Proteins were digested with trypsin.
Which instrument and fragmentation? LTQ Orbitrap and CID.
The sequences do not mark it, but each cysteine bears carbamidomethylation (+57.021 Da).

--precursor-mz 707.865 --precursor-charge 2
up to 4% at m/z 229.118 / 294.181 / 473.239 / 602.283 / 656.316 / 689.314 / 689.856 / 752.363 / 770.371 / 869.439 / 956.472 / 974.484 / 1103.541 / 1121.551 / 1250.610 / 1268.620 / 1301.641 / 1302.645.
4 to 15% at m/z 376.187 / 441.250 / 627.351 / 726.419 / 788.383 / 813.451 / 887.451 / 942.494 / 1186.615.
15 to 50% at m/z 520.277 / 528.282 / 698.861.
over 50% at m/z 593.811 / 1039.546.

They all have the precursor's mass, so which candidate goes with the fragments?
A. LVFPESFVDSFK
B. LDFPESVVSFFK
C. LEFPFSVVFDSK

B, namely LDFPESVVSFFK. Matched b and y fragment ions: 4 for A, 22 for B and 2 for C.

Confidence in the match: high, 99%
Peaks accounted for:
m/z 1039.546: y9+
m/z 593.811: y10++
m/z 520.277: y9++
m/z 698.861: parent-H2O++
m/z 528.282: y4+
m/z 1186.615: y10+
m/z 627.351: y5+
m/z 376.187: b3+
m/z 942.494: y8+
m/z 887.451: b8+
m/z 813.451: y7+
m/z 788.383: b7+
m/z 726.419: y6+
m/z 441.250: y3+
m/z 869.439: b8-H2O+
m/z 602.283: b5+
m/z 770.371: b7-H2O+
m/z 294.181: y2+
m/z 229.118: b2+
m/z 1268.620: b11+
m/z 1121.551: b10+
m/z 974.484: b9+
m/z 1302.645: y11+ isotope
m/z 1103.541: b10-H2O+
m/z 689.314: b6+
m/z 1301.641: y11+
m/z 1250.610: b11-H2O+
m/z 473.239: b4+
m/z 956.472: b9-H2O+